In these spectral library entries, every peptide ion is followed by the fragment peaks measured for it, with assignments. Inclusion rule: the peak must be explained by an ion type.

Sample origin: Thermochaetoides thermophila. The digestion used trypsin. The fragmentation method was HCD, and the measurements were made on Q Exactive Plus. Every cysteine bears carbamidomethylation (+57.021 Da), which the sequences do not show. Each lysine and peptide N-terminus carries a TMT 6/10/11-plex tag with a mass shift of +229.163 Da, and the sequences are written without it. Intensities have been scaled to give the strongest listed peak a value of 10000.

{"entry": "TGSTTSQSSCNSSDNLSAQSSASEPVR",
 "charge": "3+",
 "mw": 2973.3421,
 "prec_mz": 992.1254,
 "mz": [175.119, 216.098, 230.170, 275.080, 331.218, 354.214, 371.240, 475.272, 500.283, 576.319, 587.316, 658.351, 664.340, 677.368, 745.383, 764.399, 832.418, 864.460, 874.447, 892.459, 942.467, 951.497, 960.474, 979.491, 1031.511, 1038.530, 1048.511, 1049.499, 1066.524, 1100.531, 1101.531, 1118.545, 1226.558, 1231.632, 1232.636, 1340.595, 1345.678, 1427.631, 1460.695],
 "intensity": [2269, 810, 1873, 750, 538, 1500, 5732, 975, 1017, 1663, 1705, 1409, 618, 3108, 2449, 2957, 6196, 1217, 1182, 6230, 952, 641, 3379, 3699, 4722, 579, 945, 891, 2991, 578, 759, 10000, 1301, 1312, 1393, 1713, 1320, 853, 780],
 "ann": ["y1", "int SQ", "tag ion", "int CN", "b1", "y3-NH3", "y3", "b3", "y4", "b4", "y5", "y6", "y13-H2O^2", "b5", "y7", "b6", "y8", "a7", "b7-H2O", "b7", "y9-H2O", "a8", "y9", "b8", "y10", "a9", "b9-H2O", "b9-NH3", "b9", "y11-H2O", "y11-H2O M+1", "y11", "b10", "y12", "y12 M+1", "b11", "y13", "b12", "y14"]}
Conf.: 99%

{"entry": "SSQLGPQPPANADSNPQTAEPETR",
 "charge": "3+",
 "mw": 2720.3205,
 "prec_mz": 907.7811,
 "mz": [175.119, 195.112, 226.119, 230.170, 266.150, 276.167, 283.140, 317.202, 380.194, 451.230, 469.205, 502.262, 514.755, 532.293, 566.258, 617.381, 631.304, 645.378, 702.341, 702.400, 799.453, 803.388, 889.405, 897.917, 899.516, 927.511, 1010.495, 1028.502, 1229.570, 1344.604, 1529.685],
 "intensity": [997, 531, 1746, 1742, 753, 1838, 1340, 538, 1014, 619, 479, 5542, 577, 3374, 1138, 1090, 1289, 3618, 1366, 6636, 951, 2396, 728, 3972, 4165, 10000, 557, 5210, 1460, 889, 505],
 "ann": ["y1", "int PP", "int PQ", "tag ion", "int PPA", "y2", "int GPQ", "b1", "int GPQP", "int PPANA", "int PANAD", "y4", "y9^2", "b3", "int PPANAD", "a4", "y5", "b4", "y6", "b5", "b6", "y7", "y17-NH3^2", "y17^2", "a7", "b7", "y9-H2O", "y9", "y11", "y12", "y14"]}
Conf.: 99%

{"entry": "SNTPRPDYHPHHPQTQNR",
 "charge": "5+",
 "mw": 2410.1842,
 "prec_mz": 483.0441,
 "mz": [101.071, 110.071, 136.076, 158.092, 175.119, 198.124, 207.124, 213.087, 226.119, 230.170, 235.119, 275.125, 363.681, 372.194, 417.219, 431.245, 433.221, 499.267, 518.268, 580.798, 629.300, 646.328, 649.330, 726.354, 743.378, 766.385, 766.893, 880.440, 997.529, 1297.651],
 "intensity": [528, 10000, 521, 369, 1578, 433, 1058, 282, 669, 645, 2253, 351, 434, 659, 421, 414, 366, 5938, 2291, 912, 926, 1655, 2170, 413, 2200, 634, 903, 387, 314, 316],
 "ann": ["imm. Q", "imm. H", "imm. Y", "y1-NH3", "y1", "int PQ-CO", "int HP-CO", "int PD", "int PQ", "tag ion", "int HP", "int HH", "y6-NH3^2", "y6^2", "y3", "b2", "b9^3", "b7^2", "y4", "b8^2", "y5-NH3", "y5", "b9^2", "y6-NH3", "y6", "b11^2", "b11^2 M+1", "y7", "b7", "b9"]}
Conf.: 99%

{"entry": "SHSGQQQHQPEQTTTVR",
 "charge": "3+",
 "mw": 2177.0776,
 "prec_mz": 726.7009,
 "mz": [101.071, 110.071, 175.119, 230.171, 266.125, 363.691, 427.719, 454.262, 491.748, 521.272, 541.294, 551.271, 560.279, 598.314, 615.797, 624.308, 705.390, 721.025, 826.439, 834.432, 854.436, 913.477, 914.464, 931.486, 954.497, 982.492, 1042.523, 1059.544, 1119.557, 1196.603],
 "intensity": [684, 3430, 1114, 750, 815, 627, 1434, 661, 1442, 289, 511, 379, 1948, 335, 510, 1578, 721, 1003, 355, 489, 1454, 320, 441, 10000, 457, 2830, 661, 1272, 429, 998],
 "ann": ["imm. Q", "imm. H", "y1", "tag ion", "int QH", "b5^2", "b6^2", "b2", "b7^2", "y9-H2O^2", "b3", "b8-H2O^2", "b8^2", "b4", "b9-NH3^2", "b9^2", "y6", "parent-NH3^3", "a6", "y7", "b6", "y8-H2O", "y8-NH3", "y8", "a7", "b7", "y9-NH3", "y9", "b8", "y10"]}
Conf.: 99%

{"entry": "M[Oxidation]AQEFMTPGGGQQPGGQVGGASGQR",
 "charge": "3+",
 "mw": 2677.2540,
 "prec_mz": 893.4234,
 "mz": [120.081, 155.082, 175.119, 186.087, 212.103, 230.170, 243.109, 269.125, 286.151, 340.162, 360.200, 377.206, 397.183, 439.230, 447.231, 512.304, 525.241, 535.771, 575.291, 576.301, 590.796, 632.312, 641.344, 705.345, 731.381, 788.417, 797.889, 852.414, 859.438, 916.459, 919.456, 955.465, 973.482, 983.455, 1020.503, 1053.514, 1056.508, 1066.484, 1070.535, 1084.502, 1198.597, 1594.762, 1595.770],
 "intensity": [1050, 670, 841, 411, 895, 717, 402, 699, 825, 1099, 440, 376, 1528, 326, 486, 376, 1632, 1138, 558, 588, 649, 3262, 1254, 1924, 1819, 1761, 453, 2206, 431, 1052, 1824, 365, 1548, 1860, 2186, 703, 344, 490, 10000, 2410, 608, 403, 455],
 "ann": ["imm. F", "int PG", "y1", "int GQ", "int PGG", "tag ion", "int GGQ", "int PGGG", "y2-NH3", "int QPGG", "y3", "b1", "int PGGGQ", "int PGGQV", "y4", "b3-CH4SO", "int PGGGQQ", "y12^2", "y6", "b3", "y13-H2O^2", "y7", "b4-CH4SO", "b4", "y8", "b5-CH4SO", "y18^2", "b5", "y9", "y10", "b6-CH4SO", "y11-H2O", "y11", "b6", "b7-CH4SO", "y12-NH3", "a7", "b7-H2O", "y12", "b7", "y13", "y18", "y18 M+1"]}
Conf.: 99%